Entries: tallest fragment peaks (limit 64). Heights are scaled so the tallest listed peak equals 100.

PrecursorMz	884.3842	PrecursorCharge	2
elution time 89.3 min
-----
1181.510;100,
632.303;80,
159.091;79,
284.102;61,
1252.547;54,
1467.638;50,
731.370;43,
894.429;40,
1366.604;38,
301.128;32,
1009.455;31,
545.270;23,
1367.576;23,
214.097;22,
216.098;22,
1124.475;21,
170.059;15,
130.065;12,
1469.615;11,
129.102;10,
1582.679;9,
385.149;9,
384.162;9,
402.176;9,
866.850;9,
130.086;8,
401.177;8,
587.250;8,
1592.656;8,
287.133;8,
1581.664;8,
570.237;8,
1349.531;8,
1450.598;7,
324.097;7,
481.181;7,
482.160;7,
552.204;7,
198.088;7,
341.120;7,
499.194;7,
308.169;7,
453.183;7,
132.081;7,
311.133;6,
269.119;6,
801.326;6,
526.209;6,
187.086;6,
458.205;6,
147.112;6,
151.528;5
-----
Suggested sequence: WNTNAGDDYVSN[-17.0265]GPFK - 70%
Peak identities: y1 +K 147.112, y5 545.270, y6 +S 632.303, y7 +V 731.370, y8 +Y 894.429, y9 +D 1009.455, y10 +D 1124.475, y11 +G 1181.510, y12 +A 1252.547, y13 +N 1366.604, y14 +T 1467.638, y15 +N 1581.664, b2 +WN 301.128, b3 +T 402.176, b5 +NA 587.250, y1-H2O 129.102, y1-NH3 130.086, y14-NH3 1450.598, b2-NH3 284.102, b3-H2O 384.162, b3-NH3 385.149, b4-NH3 499.194, b5-NH3 570.237, internal NT-H2O 198.088, internal NT 216.098, internal TNA 287.133, internal NTNA 401.177, Imm-W 159.091, y15 iso1 1582.679

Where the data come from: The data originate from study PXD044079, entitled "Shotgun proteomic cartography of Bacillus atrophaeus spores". Sample origin: Bacillus atrophaeus ATCC 9372. Recorded for this sample: strain: ATCC 9372; material: spores; extract: SDS-PAGE single band, trypsin digest. Enzyme used for proteolysis: trypsin. Which instrument? Q Exactive HF.